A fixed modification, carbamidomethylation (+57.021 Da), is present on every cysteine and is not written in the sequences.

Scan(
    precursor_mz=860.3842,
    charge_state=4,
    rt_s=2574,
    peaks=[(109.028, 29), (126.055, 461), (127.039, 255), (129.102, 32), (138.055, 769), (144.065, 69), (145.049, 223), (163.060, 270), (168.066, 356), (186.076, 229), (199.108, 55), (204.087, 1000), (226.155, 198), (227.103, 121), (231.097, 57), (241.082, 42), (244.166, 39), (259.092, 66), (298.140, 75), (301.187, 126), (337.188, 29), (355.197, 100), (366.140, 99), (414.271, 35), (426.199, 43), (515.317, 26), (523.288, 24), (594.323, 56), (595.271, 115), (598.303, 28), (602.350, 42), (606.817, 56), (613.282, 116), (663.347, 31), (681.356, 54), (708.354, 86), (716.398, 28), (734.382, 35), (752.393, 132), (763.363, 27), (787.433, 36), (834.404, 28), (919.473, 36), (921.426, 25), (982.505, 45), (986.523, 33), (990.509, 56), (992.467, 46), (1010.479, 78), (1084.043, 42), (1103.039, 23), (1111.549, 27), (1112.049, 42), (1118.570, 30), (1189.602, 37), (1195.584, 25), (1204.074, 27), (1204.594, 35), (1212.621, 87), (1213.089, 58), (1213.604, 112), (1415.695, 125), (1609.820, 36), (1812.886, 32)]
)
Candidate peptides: {"EEPKEPAASAPEAQAN[Glycan:HexNAc2Hex5]STLGPK": "very likely, 90%"}
Elemental formula: C140H228N28O71; Monoisotopic mass: 3437.5091 Da; Precursor error: -0.4 ppm; Bond coverage: 11 of 21; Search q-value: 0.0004; Organism: Mus musculus; Stretches of unproven order: P3-E5, P6-A10, P11-E12, A13-Q14, P21-K22
Fragment matches:
204.087,oxonium HexNAc
138.055,oxonium HexNAc fragment
168.066,oxonium HexNAc-2H2O
186.076,oxonium HexNAc-H2O
226.155,y2-H2O
301.187,y3
227.103,internal-EP
613.282,b5
595.271,b5-H2O
355.197,internal-EPK
366.140,oxonium HexHexNAc
1212.621,y12
1010.479,b10
298.140,b5-H2O^2
144.065,oxonium HexNAc fragment
259.092,b2
1213.089,Y1^2
231.097,a2
606.817,y12^2
594.323,internal-PKEPAA
199.108,internal-EP-CO
992.467,b10-H2O
982.505,y20^2
426.199,internal-PEAQ
1112.049,Y0^2 M+1
602.350,y6
241.082,b2-H2O
244.166,y2
1609.820,y17
787.433,y8
414.271,y4
986.523,y10
129.102,y1-H2O
337.188,internal-EPK-H2O
834.404,b8-H2O
598.303,y12-NH3^2
716.398,y7
763.363,b7-H2O
1111.549,Y0^2
515.317,y5
1195.584,y12-NH3
921.426,b9-H2O
523.288,internal-PKEPA

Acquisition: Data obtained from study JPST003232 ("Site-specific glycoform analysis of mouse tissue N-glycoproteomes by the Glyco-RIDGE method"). The sample was obtained from Mus musculus. Conditions of this sample: material: pancreas. Protease used: trypsin. Instrument for these spectra: LTQ Orbitrap Velos.